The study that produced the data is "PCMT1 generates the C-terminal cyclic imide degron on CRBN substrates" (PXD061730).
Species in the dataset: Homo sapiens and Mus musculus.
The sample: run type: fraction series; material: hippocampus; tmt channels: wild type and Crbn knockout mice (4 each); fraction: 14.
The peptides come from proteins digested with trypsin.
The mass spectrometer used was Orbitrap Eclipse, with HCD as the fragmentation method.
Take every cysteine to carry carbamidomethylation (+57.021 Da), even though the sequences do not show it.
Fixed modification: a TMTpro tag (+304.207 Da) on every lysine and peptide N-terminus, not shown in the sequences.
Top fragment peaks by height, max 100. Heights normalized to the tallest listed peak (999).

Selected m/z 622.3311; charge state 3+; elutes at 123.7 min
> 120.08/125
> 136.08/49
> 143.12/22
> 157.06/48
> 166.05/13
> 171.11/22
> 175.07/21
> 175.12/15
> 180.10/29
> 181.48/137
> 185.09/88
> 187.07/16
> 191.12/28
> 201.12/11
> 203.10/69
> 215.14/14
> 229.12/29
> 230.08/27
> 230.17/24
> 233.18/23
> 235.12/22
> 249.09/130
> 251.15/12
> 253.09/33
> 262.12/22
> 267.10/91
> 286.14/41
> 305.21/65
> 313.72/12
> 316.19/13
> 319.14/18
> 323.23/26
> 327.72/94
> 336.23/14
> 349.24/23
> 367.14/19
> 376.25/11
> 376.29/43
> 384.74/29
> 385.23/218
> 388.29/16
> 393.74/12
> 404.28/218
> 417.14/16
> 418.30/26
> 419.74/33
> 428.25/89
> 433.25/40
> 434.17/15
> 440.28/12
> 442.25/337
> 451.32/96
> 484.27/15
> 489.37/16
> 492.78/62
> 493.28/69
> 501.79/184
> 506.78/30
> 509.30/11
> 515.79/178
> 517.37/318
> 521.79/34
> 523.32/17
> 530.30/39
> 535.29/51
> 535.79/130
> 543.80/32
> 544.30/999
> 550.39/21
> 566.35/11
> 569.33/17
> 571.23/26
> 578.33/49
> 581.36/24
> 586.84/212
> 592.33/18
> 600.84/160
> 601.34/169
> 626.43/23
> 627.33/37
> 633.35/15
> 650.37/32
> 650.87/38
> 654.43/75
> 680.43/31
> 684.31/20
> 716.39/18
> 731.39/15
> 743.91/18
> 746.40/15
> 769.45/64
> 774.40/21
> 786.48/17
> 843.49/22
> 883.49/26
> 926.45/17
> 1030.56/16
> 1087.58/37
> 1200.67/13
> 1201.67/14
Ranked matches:
* VIHDNFGIVEGLM[Oxidation]T, probability 99%
Modified residues: oxidation on M13
Share of listed intensity explained: 67%
Cleavages seen: 10 of 13
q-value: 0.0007
Ion assignments: 544.30 is b7++ | 442.25 is b5++ | 517.37 is b2 | 404.28 is b1 | 385.23 is b4++ | 515.79 is b6++ | 601.34 is b8++ isotope | 600.84 is b8++ | 249.09 is y2-H2O | 535.79 is b7-NH3++ | 120.08 is imm F | 327.72 is b3++ | 267.10 is y2 | 654.43 is b3 | 203.10 is y2-CH4SO | 305.21 is cleaved tag | 769.45 is b4 | 535.29 is b7-H2O++ | 376.29 is a1 | 286.14 is internal-VEG | 433.25 is b5-H2O++ | 650.87 is b9++ isotope | 1087.58 is b7 | 253.09 is internal-HD | 650.37 is b9++ | 506.78 is b6-H2O++ | 229.12 is internal-VE | 230.08 is internal-DN | 883.49 is b5 | 626.43 is a3 | 143.12 is internal-GI-CO | 171.11 is internal-GI | 262.12 is internal-NF | 367.14 is internal-HDN | 319.14 is internal-NFG | 592.33 is b8-NH3++ | 489.37 is a2 | 1030.56 is b6 | 187.07 is internal-EG | 434.17 is internal-DNFG | 1201.67 is b8 isotope | 316.19 is y3-CH4SO | 1200.67 is b8 | 251.15 is internal-IH | 201.12 is internal-VE-CO